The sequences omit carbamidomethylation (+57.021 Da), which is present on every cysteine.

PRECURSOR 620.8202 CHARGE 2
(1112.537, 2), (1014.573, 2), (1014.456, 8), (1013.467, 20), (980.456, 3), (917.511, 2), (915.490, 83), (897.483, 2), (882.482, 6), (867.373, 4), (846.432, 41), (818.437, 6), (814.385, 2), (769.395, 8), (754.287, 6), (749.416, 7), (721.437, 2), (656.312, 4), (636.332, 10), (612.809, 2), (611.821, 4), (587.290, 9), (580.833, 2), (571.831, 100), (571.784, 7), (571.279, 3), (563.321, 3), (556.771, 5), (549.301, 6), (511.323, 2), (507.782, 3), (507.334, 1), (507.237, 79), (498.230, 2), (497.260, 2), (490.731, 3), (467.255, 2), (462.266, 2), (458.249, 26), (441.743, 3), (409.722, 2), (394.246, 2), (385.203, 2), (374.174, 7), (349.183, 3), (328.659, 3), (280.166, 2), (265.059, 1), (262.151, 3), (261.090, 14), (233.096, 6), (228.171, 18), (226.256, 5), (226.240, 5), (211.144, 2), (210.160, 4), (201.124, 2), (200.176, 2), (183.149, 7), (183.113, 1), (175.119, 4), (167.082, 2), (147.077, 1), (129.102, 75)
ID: KVPS[Phospho]LSSLSSR (confidence 99%)
Mods: phosphorylation on S4
Elemental formula: C49H90N15O20P
Calculated mass: 1239.6224 Da
Matched intensity: 62%
Order taken from the database: P3-S4
Assignments: 175.119 = y1 | 183.113 = internal LS-H2O | 200.176 = a2 | 201.124 = internal LS | 210.160 = b2-H2O | 211.144 = b2-NH3 | 228.171 = b2 | 262.151 = y2 | 265.059 = internal PS[Phospho] | 349.183 = y3 | 394.246 = b4-H3PO4 | 409.722 = y8-H3PO4^2 | 458.249 = y9-H3PO4^2 | 462.266 = y4 | 498.230 = y9-H2O^2 | 507.237 = y9^2 | 507.334 = b5-H3PO4 | 507.782 = y10-H3PO4^2 | 549.301 = y5 | 556.771 = y10^2 | 571.831 = precursor-H3PO4^2 | 587.290 = b5-H2O | 636.332 = y6 | 749.416 = y7 | 818.437 = y8-H3PO4 | 915.490 = y9-H3PO4 | 1013.467 = y9 | 1112.537 = y10

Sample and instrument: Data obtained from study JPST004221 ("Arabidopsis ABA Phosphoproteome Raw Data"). Species of origin: Arabidopsis thaliana. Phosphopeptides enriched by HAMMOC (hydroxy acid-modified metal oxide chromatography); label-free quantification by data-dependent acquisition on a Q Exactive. Recorded for this sample: strain: Col-0; genotype: wild type; material: shoot; treatment: abscisic acid (ABA); dose: 50 µM; time: 90 min; extract: phosphopeptide enrichment (HAMMOC). Proteins were subjected to digestion with trypsin. Data were collected with HCD fragmentation on Q Exactive.